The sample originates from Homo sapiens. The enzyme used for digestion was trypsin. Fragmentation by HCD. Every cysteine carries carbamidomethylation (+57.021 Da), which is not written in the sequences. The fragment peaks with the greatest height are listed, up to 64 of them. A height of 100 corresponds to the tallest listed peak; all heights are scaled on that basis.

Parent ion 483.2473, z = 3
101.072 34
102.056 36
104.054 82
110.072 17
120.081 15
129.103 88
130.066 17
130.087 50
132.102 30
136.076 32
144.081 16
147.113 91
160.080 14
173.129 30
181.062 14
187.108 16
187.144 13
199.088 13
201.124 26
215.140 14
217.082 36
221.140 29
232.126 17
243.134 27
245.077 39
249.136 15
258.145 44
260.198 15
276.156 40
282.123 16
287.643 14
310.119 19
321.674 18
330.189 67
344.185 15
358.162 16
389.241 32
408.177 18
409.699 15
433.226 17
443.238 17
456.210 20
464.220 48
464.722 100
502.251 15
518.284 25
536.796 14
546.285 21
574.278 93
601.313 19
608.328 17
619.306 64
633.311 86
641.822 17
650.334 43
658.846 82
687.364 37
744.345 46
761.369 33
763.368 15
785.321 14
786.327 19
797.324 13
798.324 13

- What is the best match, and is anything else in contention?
  MTRGQLQDELEK
Assignment confidence: 0.99

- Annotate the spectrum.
  - 147.113: y1
- 276.156: y2
- 389.241: y3
- 518.284: y4
- 633.311: y5
- 761.369: y6
- 658.846: y11^2
- 574.278: b5
- 287.643: b5^2
- 687.364: b6
- 344.185: b6^2
- 129.103: y1-H2O
- 130.087: y1-NH3
- 258.145: y2-H2O
- 744.345: y6-NH3
- 650.334: y11-NH3^2
- 546.285: a5
- 215.140: internal EL-CO
- 217.082: internal DE-CO
- 243.134: internal EL
- 245.077: internal DE
- 358.162: internal DEL
- 443.238: internal TRGQ
- 101.072: immonium Q
- 102.056: immonium E
- 104.054: immonium M

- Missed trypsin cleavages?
  The enzyme failed to cut after R3, giving a count of 1.